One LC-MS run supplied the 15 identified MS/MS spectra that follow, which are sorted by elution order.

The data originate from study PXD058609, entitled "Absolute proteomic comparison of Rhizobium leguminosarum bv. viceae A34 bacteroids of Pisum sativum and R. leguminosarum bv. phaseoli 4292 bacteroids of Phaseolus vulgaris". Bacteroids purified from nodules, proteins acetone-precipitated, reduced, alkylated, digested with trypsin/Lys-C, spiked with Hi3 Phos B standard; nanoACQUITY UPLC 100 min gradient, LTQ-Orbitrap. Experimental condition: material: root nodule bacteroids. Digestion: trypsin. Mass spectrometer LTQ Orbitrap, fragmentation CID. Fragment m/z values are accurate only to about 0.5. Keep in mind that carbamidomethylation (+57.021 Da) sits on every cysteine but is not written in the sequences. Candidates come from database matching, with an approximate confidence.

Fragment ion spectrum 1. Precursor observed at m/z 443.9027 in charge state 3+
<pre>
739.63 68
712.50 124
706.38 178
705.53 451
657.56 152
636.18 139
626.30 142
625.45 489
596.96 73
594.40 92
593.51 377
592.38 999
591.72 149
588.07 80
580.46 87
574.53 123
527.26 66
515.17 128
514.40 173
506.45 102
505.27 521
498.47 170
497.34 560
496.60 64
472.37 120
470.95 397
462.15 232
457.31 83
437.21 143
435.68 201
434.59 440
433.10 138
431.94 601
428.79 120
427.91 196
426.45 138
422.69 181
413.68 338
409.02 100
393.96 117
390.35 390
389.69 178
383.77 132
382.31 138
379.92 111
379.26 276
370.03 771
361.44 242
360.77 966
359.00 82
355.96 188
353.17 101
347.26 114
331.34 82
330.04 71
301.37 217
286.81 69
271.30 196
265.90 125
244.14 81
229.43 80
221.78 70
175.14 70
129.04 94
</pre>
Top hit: RNPEKLSDSQR (0.99)
Mods: none
Calculated mass: 1328.6797 Da
Share of listed intensity explained: 52%
Annotation:
mz,ion
175.14,y(1)
271.30,b(2)
360.77,b(6)-H2O^2
370.03,b(6)^2
390.35,y(3)
413.68,b(7)^2
470.95,b(8)^2
497.34,b(4)
498.47,b(4) isotope
505.27,y(4)
506.45,y(4) isotope
514.40,b(9)^2
592.38,y(5)
593.51,y(5) isotope
625.45,b(5)
626.30,b(5) isotope
705.53,y(6)
706.38,y(6) isotope

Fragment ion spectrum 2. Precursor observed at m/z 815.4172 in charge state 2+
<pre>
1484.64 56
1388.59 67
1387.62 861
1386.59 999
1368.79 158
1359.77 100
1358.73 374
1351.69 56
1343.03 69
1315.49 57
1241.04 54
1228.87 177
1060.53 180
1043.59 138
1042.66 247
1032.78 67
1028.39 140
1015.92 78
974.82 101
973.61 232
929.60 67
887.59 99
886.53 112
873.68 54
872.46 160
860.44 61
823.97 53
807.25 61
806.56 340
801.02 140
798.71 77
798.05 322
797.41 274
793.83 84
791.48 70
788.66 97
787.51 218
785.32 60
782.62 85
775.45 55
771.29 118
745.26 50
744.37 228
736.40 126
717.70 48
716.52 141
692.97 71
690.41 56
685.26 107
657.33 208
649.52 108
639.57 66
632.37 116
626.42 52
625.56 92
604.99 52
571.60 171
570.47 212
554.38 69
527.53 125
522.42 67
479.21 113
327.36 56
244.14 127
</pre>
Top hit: ASSREAAAAGTSPTGAPK (0.99)
Mods: none
Calculated mass: 1628.8118 Da
Share of listed intensity explained: 64%
From protein: Transcriptional regulatory protein ChvI (E0H31_11695, A0A8G2J3P2)
Annotation:
mz,ion
244.14,y(2)
479.21,y(11)^2
570.47,y(6)
657.33,y(7)
692.97,y(15)^2
716.52,a(8)
736.40,y(16)^2
744.37,b(8)
745.26,b(8) isotope
787.51,a(9)
797.41,b(9)-H2O or y(9)-H2O
806.56,precursor-H2O^2
872.46,b(10)
886.53,y(10)
973.61,b(11)
1028.39,y(12)
1042.66,b(12)-H2O
1043.59,b(12)-H2O isotope
1060.53,b(12)
1228.87,y(14)
1315.49,b(15)
1358.73,a(16)
1368.79,b(16)-H2O
1386.59,b(16)
1387.62,b(16) isotope

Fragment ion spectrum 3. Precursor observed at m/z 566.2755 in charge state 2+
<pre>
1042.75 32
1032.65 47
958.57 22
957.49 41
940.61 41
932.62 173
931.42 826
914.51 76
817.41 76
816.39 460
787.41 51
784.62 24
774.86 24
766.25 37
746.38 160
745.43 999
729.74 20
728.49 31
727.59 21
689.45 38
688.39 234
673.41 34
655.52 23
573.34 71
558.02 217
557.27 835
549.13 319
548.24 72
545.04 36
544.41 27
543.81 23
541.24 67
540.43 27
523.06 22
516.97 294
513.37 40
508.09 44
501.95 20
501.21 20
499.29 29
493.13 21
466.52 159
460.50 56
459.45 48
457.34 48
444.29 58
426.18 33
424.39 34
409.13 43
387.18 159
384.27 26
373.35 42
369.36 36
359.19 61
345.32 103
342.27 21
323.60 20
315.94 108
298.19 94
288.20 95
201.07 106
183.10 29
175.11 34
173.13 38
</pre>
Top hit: VTDAGDNNGLR (0.99)
Mods: none
Calculated mass: 1130.5316 Da
Share of listed intensity explained: 75%
Annotation:
mz,ion
173.13,a(2)
175.11,y(1)
183.10,b(2)-H2O
201.07,b(2)
288.20,y(2) or a(3)
298.19,b(3)-H2O
315.94,b(3)
345.32,y(3)
359.19,a(4)
387.18,b(4)
426.18,b(5)-H2O
444.29,b(5)
459.45,y(4)
466.52,y(9)^2
516.97,y(10)^2
541.24,b(6)-H2O
557.27,precursor-H2O^2
573.34,y(5)
673.41,b(7)
688.39,y(6)
689.45,y(6) isotope
745.43,y(7)
746.38,y(7) isotope
787.41,b(8)
816.39,y(8)
817.41,y(8) isotope
931.42,y(9)
957.49,b(10)
958.57,b(10) isotope

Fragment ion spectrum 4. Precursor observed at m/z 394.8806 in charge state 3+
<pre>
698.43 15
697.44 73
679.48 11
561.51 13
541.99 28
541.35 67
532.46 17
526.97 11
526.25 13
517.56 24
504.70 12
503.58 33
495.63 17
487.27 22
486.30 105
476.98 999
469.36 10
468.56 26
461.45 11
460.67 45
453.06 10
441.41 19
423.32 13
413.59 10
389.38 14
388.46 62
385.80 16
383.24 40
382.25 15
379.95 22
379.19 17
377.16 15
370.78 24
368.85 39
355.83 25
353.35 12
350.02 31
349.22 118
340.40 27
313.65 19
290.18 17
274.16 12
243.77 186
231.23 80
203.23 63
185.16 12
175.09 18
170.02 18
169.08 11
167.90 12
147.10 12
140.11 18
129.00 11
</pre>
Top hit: TEARPAAPVDR (0.99)
Mods: none
Calculated mass: 1181.6153 Da
Share of listed intensity explained: 68%
Annotation:
mz,ion
203.23,a(2)
231.23,b(2)
243.77,y(4)^2
340.40,b(7)-H2O^2
349.22,b(7)^2
476.98,y(9)^2
486.30,y(4)
487.27,y(4) isotope
541.35,y(10)^2
697.44,b(7)
698.43,b(7) isotope

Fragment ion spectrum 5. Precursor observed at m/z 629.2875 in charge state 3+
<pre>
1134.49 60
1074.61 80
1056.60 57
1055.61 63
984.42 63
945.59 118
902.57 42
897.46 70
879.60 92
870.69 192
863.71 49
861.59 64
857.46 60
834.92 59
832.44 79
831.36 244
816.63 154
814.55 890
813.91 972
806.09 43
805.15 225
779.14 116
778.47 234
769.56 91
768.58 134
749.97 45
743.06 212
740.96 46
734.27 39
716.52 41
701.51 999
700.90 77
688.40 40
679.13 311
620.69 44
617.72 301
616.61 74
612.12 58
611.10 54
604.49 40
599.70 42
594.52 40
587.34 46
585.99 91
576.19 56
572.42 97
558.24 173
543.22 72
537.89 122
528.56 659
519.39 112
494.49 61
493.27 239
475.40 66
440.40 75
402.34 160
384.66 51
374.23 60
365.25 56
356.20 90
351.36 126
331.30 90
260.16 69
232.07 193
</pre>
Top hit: CVAAKGEDASECDKFAK (0.99)
Mods: only the fixed ones
Calculated mass: 1884.8346 Da
Share of listed intensity explained: 49%
From protein: Cytochrome c oxidase subunit 6b-1 (PHAVU_008G176600g, V7B6M8)
Annotation:
mz,ion
232.07,a(2)
260.16,b(2)
331.30,b(3)
365.25,y(3)
402.34,b(4)
475.40,y(4)-H2O
519.39,y(9)-H2O^2 or y(14)^3
528.56,y(9)^2
585.99,y(10)^2
587.34,b(6)
679.13,y(12)^2
716.52,b(7)
743.06,y(13)^2
768.58,y(6)
778.47,y(14)^2
805.15,y(15)-H2O^2
813.91,y(15)^2
831.36,b(8)
832.44,b(8) isotope
834.92,b(15)^2
863.71,y(16)^2
870.69,b(16)^2
879.60,y(7)-H2O
897.46,y(7)
902.57,b(9)
984.42,y(8)
1055.61,y(9)

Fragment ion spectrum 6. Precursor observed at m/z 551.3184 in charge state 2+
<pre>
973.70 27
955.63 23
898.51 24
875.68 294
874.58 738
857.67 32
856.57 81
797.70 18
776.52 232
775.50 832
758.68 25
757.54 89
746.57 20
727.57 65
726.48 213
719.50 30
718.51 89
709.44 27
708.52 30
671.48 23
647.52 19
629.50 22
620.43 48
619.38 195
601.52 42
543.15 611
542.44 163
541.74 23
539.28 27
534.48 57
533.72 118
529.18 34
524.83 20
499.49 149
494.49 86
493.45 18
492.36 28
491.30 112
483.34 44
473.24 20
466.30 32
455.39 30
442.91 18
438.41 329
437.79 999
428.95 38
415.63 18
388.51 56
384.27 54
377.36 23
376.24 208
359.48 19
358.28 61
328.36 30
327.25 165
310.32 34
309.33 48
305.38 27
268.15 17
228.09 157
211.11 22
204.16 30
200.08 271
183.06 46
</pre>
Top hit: NIVGVKDATGK (0.99)
Mods: none
Calculated mass: 1100.6190 Da
Share of listed intensity explained: 75%
From protein: 4-hydroxy-tetrahydrodipicolinate synthase (dapA, A0A4R0BMJ4)
Annotation:
mz,ion
200.08,a(2)
204.16,y(2)
211.11,b(2)-NH3
228.09,b(2)
305.38,y(3)
309.33,b(3)-H2O
327.25,b(3)
358.28,y(4)-H2O
359.48,y(4)-H2O isotope
376.24,y(4)
377.36,y(4) isotope
384.27,b(4)
437.79,y(9)^2
455.39,a(5)
466.30,b(5)-NH3
473.24,y(5)-H2O
483.34,b(5)
491.30,y(5)
492.36,y(5) isotope
494.49,y(10)^2
542.44,precursor-H2O^2
619.38,y(6)
620.43,y(6) isotope
708.52,b(7)-H2O
718.51,y(7)
719.50,y(7) isotope
726.48,b(7)
727.57,b(7) isotope
757.54,y(8)-H2O
758.68,y(8)-H2O isotope
775.50,y(8)
776.52,y(8) isotope
856.57,y(9)-H2O
857.67,y(9)-H2O isotope
874.58,y(9)
875.68,y(9) isotope
898.51,b(9)
955.63,b(10)

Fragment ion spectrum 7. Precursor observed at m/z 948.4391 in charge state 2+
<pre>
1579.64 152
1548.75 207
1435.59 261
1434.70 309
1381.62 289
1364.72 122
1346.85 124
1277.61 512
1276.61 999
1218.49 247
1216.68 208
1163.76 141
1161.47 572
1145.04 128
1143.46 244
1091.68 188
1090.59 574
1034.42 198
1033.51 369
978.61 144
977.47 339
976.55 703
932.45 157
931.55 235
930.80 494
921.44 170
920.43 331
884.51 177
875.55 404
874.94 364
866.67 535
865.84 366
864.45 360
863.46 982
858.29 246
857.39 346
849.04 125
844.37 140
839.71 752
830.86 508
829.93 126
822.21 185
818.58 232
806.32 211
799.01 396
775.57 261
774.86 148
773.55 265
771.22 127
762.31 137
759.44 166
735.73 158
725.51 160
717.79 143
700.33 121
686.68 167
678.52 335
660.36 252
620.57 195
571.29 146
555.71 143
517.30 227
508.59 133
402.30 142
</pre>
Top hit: IGESKYGQLNADSANEAE (0.99)
Mods: none
Calculated mass: 1894.8545 Da
Share of listed intensity explained: 55%
From protein: Bacterioferritin (bfr, A0A4R0BK51)
Annotation:
mz,ion
660.36,b(6)-H2O
678.52,b(6)
774.86,b(15)^2
799.01,y(15)^2
806.32,y(8)
839.71,b(16)^2
863.46,b(8)
864.45,b(8) isotope
874.94,b(17)^2
920.43,y(9)
921.44,y(9) isotope
976.55,b(9)
977.47,b(9) isotope
1033.51,y(10)
1034.42,y(10) isotope
1090.59,b(10)
1091.68,b(10) isotope
1161.47,y(11)
1218.49,y(12)
1276.61,b(12)
1277.61,b(12) isotope
1381.62,y(13)
1434.70,b(14)
1435.59,b(14) isotope
1548.75,b(15)

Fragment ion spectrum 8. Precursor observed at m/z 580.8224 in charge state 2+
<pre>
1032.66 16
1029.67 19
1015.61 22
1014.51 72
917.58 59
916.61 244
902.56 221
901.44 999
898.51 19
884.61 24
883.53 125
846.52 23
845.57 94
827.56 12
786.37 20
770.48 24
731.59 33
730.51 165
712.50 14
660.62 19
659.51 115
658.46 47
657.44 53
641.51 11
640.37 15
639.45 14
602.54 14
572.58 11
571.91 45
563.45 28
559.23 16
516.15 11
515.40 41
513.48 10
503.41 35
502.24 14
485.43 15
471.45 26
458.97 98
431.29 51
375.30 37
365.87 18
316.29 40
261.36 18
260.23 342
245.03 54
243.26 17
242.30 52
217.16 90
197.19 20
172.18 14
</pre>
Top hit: MLADAGVKDLK (0.99)
Mods: none
Calculated mass: 1159.6271 Da
Share of listed intensity explained: 84%
Annotation:
mz,ion
217.16,a(2)
242.30,y(2)-H2O
260.23,y(2)
316.29,b(3)
375.30,y(3)
431.29,b(4)
458.97,y(9)^2
503.41,y(4)
515.40,y(10)^2
571.91,precursor-H2O^2
659.51,y(6)
660.62,y(6) isotope
730.51,y(7)
731.59,y(7) isotope
845.57,y(8)
846.52,y(8) isotope
883.53,b(9)-H2O
901.44,b(9)
902.56,b(9) isotope
916.61,y(9)
917.58,y(9) isotope
1014.51,b(10)
1015.61,b(10) isotope

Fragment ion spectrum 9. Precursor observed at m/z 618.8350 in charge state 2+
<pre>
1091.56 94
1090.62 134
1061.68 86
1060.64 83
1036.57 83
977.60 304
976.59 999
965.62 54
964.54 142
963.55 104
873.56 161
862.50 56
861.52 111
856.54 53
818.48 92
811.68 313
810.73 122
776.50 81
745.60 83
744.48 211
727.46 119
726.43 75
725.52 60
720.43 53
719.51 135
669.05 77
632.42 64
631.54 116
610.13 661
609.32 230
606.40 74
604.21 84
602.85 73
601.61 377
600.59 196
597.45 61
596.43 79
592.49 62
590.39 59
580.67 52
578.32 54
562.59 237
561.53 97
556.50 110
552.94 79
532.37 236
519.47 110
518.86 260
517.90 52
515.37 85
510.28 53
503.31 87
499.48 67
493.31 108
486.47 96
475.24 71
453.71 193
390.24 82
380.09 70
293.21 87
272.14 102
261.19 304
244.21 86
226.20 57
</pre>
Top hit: LSYELVRDNK (0.99)
Mods: none
Calculated mass: 1235.6510 Da
Share of listed intensity explained: 55%
From protein: Cold-shock protein (E0H31_21640, A0A1Q8HK48)
Annotation:
mz,ion
244.21,y(2)-NH3
261.19,y(2)
475.24,b(4)-H2O
493.31,b(4)
515.37,y(4)-NH3
518.86,y(8)^2
532.37,y(4)
562.59,y(9)^2
578.32,a(5)
606.40,b(5)
610.13,precursor-H2O^2
631.54,y(5)
632.42,y(5) isotope
726.43,y(6)-H2O
727.46,y(6)-NH3
744.48,y(6)
745.60,y(6) isotope
856.54,y(7)-NH3
861.52,b(7)
862.50,b(7) isotope
873.56,y(7)
976.59,b(8)
977.60,b(8) isotope
1036.57,y(8)
1090.62,b(9)
1091.56,b(9) isotope

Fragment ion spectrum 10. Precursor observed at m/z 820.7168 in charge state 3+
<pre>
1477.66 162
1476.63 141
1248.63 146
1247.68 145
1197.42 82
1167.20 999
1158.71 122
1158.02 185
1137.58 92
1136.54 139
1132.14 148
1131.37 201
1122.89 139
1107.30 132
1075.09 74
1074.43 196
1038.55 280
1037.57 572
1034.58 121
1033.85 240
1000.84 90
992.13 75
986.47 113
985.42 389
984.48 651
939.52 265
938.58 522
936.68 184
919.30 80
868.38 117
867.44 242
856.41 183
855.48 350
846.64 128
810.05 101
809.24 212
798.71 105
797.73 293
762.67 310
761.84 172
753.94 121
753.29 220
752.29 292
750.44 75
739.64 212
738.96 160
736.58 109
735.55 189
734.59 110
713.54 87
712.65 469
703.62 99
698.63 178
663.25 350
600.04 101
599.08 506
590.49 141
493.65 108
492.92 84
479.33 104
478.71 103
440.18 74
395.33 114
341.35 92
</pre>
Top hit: KANFECPHPDQVVADQNDFTK (0.99)
Mods: only the fixed ones
Calculated mass: 2459.1176 Da
Share of listed intensity explained: 53%
From protein: Nitrogenase molybdenum-iron protein beta chain (GGE66_006885, A0A7W9ZZT6)
Annotation:
mz,ion
395.33,y(3)
492.92,b(8)^2
599.08,b(10)^2
663.25,b(11)^2
712.65,b(12)^2
738.96,y(13)^2
750.44,b(6)
752.29,y(6)
761.84,b(13)^2
797.73,b(14)^2
867.44,y(7)
868.38,y(7) isotope
919.30,b(16)^2
938.58,y(8)
939.52,y(8) isotope
984.48,b(8)
985.42,b(8) isotope
1000.84,y(17)^2
1037.57,y(9)
1038.55,y(9) isotope
1074.43,y(18)^2
1107.30,b(19)^2
1131.37,y(19)^2
1136.54,y(10)
1137.58,y(10) isotope
1247.68,y(11)-NH3
1476.63,y(13)
1477.66,y(13) isotope

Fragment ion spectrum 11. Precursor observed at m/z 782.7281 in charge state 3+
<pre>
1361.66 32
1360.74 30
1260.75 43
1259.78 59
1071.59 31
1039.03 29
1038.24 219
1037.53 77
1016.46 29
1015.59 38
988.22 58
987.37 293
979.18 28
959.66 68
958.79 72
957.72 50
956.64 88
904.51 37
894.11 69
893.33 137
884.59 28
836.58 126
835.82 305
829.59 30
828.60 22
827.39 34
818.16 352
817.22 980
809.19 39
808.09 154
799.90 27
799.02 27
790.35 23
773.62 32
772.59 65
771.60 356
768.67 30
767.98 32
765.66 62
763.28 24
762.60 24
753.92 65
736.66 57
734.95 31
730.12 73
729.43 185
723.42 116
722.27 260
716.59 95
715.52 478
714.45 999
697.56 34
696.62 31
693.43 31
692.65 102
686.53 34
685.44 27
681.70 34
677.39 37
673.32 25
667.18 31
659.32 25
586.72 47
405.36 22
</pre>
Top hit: SGQTGMDKVGTLRWDPATAQAR (0.99)
Mods: none
Calculated mass: 2345.1546 Da
Share of listed intensity explained: 60%
From protein: Sugar ABC transporter substrate-binding protein (HB770_18390, A0A1Q8HEJ1)
Annotation:
mz,ion
659.32,b(7)-H2O
677.39,b(7)
714.45,y(7)
715.52,y(7) isotope
722.27,y(13)^2
771.60,y(14)^2
808.09,b(15)-H2O^2
817.22,b(15)^2
829.59,y(8)
835.82,y(15)^2
893.33,y(16)^2
904.51,b(9)
987.37,y(18)^2 or b(19)^2
1015.59,y(9)
1016.46,y(9) isotope
1037.53,y(19)^2

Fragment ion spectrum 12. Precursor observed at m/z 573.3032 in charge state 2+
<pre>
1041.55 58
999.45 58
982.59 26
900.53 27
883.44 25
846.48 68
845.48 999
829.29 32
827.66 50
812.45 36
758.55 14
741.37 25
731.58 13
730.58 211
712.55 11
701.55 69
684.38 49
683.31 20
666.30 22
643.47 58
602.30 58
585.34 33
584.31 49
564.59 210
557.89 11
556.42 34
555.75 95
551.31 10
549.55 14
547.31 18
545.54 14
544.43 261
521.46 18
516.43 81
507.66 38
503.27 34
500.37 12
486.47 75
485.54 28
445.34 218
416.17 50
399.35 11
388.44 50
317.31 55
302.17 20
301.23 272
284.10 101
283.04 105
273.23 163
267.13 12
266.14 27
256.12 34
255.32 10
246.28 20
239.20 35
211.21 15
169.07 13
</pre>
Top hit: NWDSVVGAAVK (0.99)
Mods: none
Calculated mass: 1144.5877 Da
Share of listed intensity explained: 79%
Annotation:
mz,ion
246.28,y(2)
273.23,a(2)
283.04,b(2)-H2O
301.23,b(2)
317.31,y(3)
388.44,y(4)
416.17,b(3)
445.34,y(5)
503.27,b(4)
516.43,y(10)^2
544.43,y(6)
545.54,y(6) isotope
564.59,precursor-H2O^2
584.31,b(5)-H2O
602.30,b(5)
643.47,y(7)
684.38,b(6)-NH3
730.58,y(8)
731.58,y(8) isotope
741.37,b(7)-NH3
812.45,b(8)-NH3
827.66,y(9)-H2O
845.48,y(9)
846.48,y(9) isotope
883.44,b(9)-NH3
900.53,b(9)
982.59,b(10)-NH3
999.45,b(10)

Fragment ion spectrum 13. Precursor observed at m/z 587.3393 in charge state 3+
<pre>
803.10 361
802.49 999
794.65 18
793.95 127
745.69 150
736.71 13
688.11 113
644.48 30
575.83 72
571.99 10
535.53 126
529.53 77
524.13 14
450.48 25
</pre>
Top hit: GVNDSQFLVVKEALLK (0.90)
Mods: none
Calculated mass: 1758.9880 Da
Share of listed intensity explained: 74%
Annotation:
mz,ion
450.48,y(8)^2
535.53,y(14)^3
644.48,y(11)^2
688.11,y(12)^2
745.69,y(13)^2
793.95,y(14)-NH3^2 or y(14)-H2O^2
802.49,y(14)^2

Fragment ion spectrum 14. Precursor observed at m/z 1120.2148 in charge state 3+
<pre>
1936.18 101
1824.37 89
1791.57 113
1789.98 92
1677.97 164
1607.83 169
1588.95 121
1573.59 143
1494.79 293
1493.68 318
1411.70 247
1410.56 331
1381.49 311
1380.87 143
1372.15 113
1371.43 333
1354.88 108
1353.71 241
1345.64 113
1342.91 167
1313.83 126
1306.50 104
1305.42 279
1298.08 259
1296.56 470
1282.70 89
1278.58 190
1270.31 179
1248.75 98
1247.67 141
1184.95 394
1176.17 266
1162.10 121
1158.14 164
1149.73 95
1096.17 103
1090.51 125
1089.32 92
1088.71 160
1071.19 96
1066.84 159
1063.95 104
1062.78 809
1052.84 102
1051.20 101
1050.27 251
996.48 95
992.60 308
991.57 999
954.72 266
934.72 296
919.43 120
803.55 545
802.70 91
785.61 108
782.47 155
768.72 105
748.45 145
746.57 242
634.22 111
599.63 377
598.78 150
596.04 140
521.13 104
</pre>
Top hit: (pyro)-QLKADNPWNKYVEGGSYEYAAGMGFPELIK (0.90)
Mods: cyclisation to pyroglutamate on the N-terminus
Calculated mass: 3357.6016 Da
Share of listed intensity explained: 51%
Annotation:
mz,ion
599.63,y(5)
746.57,y(6)
785.61,b(13)^2 or y(7)-H2O
803.55,y(7)
919.43,b(8)-NH3
934.72,y(8)
991.57,y(9)
992.60,y(9) isotope
996.48,b(27)^3
1062.78,y(10)
1063.95,y(10) isotope
1184.95,b(21)^2
1278.58,b(23)^2
1296.56,y(12)
1305.42,y(23)^2
1313.83,a(11)
1353.71,y(24)^2
1380.87,b(25)^2
1410.56,y(25)^2
1493.68,b(27)^2
1588.95,y(14)
1789.98,y(17)

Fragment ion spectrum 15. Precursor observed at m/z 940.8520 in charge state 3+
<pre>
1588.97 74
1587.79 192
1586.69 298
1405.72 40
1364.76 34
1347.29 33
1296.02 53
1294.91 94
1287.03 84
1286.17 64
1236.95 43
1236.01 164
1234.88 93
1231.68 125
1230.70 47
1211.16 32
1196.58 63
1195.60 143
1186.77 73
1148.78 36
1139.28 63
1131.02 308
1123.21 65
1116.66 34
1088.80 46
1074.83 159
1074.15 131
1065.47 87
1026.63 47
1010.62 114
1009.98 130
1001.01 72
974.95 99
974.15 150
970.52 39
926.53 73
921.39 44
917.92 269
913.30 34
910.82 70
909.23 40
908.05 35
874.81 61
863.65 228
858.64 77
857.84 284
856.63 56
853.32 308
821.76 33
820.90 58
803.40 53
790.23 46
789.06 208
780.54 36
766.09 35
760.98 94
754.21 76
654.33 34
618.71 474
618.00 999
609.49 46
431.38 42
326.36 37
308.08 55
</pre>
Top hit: TMQAELEALEKGLGDPARPVVAIVGGAK (0.99)
Mods: none
Calculated mass: 2819.5215 Da
Share of listed intensity explained: 59%
From protein: Phosphoglycerate kinase (pgk, B5ZPA0)
Annotation:
mz,ion
431.38,y(5)
618.00,y(13)^2
789.06,y(17)^2
803.40,b(7)
820.90,y(25)^3
853.32,y(18)^2
857.84,y(26)-H2O^3 or y(26)-NH3^3
863.65,y(26)^3
917.92,y(19)^2
970.52,b(9)-NH3
974.15,y(20)^2
1009.98,y(21)^2
1065.47,y(22)-H2O^2 or y(22)-NH3^2
1074.15,y(22)^2
1116.66,b(10)
1131.02,y(23)^2
1139.28,b(22)^2
1195.60,b(23)^2 or y(24)^2
1230.70,y(25)^2
1234.88,y(13)
1294.91,y(26)^2
1586.69,b(15)
1587.79,b(15) isotope